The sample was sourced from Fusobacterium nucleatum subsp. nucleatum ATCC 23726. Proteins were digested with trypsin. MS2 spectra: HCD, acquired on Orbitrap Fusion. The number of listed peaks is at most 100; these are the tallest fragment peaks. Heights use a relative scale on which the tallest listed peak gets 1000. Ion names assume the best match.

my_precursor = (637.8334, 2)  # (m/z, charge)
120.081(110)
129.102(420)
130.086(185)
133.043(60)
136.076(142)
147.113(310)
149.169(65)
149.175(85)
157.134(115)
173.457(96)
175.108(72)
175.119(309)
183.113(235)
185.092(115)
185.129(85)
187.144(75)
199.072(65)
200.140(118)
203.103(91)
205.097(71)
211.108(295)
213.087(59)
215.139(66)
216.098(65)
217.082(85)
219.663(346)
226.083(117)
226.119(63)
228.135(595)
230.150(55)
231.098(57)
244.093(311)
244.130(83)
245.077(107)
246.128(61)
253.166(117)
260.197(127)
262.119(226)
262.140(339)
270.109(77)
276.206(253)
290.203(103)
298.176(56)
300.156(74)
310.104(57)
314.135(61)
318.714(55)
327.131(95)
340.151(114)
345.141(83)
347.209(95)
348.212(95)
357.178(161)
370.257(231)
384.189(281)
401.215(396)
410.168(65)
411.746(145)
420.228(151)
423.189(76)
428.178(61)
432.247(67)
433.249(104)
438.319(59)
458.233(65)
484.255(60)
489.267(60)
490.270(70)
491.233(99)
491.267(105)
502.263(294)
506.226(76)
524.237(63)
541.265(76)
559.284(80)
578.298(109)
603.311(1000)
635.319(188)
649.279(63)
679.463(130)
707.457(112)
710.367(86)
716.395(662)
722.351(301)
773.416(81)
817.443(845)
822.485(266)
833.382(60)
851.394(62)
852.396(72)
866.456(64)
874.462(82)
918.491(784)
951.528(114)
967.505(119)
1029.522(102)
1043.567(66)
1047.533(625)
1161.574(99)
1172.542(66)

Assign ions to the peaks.
- 175.119: y1 +R
- 401.215: y3 +PE
- 502.263: y4 +T
- 603.311: y5 +T
- 716.395: y6 +I
- 817.443: y7 +T
- 918.491: y8 +T
- 1047.533: y9 +E
- 1161.574: y10 +N
- 228.135: b2 +LN
- 357.178: b3 +E
- 384.189: y3-NH3
- 484.255: y4-H2O
- 1029.522: y9-H2O
- 211.108: b2-NH3
- 340.151: b3-NH3
- 541.265: b5-H2O
- 200.140: a2
- 175.108: internal-TT-CO
- 185.092: internal-TT-H2O
- 187.144: internal-TI-CO
- 203.103: internal-TT
- 213.087: internal-ET-H2O
- 215.139: internal-TI
- 216.098: internal-NE-CO
- 226.083: internal-NE-H2O
- 231.098: internal-ET
- 244.093: internal-NE
- 300.156: internal-TTP
- 327.131: internal-NET-H2O
- 345.141: internal-NET

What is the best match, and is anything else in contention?
LNETTITTPER [confident]

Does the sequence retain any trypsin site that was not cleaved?
Zero.